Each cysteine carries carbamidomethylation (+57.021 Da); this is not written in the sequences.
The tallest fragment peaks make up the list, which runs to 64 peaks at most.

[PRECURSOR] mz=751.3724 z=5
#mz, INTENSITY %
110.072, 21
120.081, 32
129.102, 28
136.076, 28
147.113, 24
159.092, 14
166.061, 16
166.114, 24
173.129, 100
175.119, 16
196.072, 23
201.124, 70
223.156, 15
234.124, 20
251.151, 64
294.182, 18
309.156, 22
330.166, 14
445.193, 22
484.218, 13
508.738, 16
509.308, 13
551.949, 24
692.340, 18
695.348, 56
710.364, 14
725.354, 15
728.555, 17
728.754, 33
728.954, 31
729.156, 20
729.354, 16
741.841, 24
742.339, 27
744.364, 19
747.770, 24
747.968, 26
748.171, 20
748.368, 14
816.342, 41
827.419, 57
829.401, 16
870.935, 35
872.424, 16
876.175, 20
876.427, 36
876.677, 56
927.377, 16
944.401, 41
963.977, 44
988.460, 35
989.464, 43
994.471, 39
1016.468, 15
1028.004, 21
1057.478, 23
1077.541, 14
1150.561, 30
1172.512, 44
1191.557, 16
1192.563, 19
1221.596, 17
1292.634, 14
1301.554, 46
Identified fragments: 175.12 -> y1 +R, 166.11 -> y2 2+ +R, 710.36 -> y13 2+, 827.42 -> y15 2+ +PH, 551.95 -> y15 3+, 870.94 -> y16 2+ +S, 963.98 -> y17 2+ +W, 1028.00 -> y18 2+ +Q, 1077.54 -> y19 2+ +V, 728.56 -> y31 5+, 251.15 -> b2 +LH, 234.12 -> b4-H2O 2+, 223.16 -> a2, 747.77 -> p-NH3 5+, 692.34 -> internal PHNETI, 110.07 -> imm. H, 120.08 -> imm. F, 159.09 -> imm. W, 728.75 -> y31 5+ 13C, 728.95 -> y31 5+ 13C2, 729.16 -> y31 5+ 13C3, 747.97 -> p-NH3 5+ 13C, 748.17 -> p-NH3 5+ 13C2, 748.37 -> p-NH3 5+ 13C3
Leading candidate: LHSFESHKDEIFQVQWSPHNETILASSGTDRR isolated at M+1
Match confidence: good, 90%
Mods: none; Molecular formula: C164H247N49O53; Matched intensity: 35%; Bonds covered: 10 of 31; Protein's organism: Homo sapiens; Observed mass: 3751.826 Da (M+1 peak)

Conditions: The sample derives from Homo sapiens. Recorded for this sample: material: bladder tissue; method: LC-MS/MS, Q Exactive HF. Digested with trypsin. Fragmentation technique: HCD.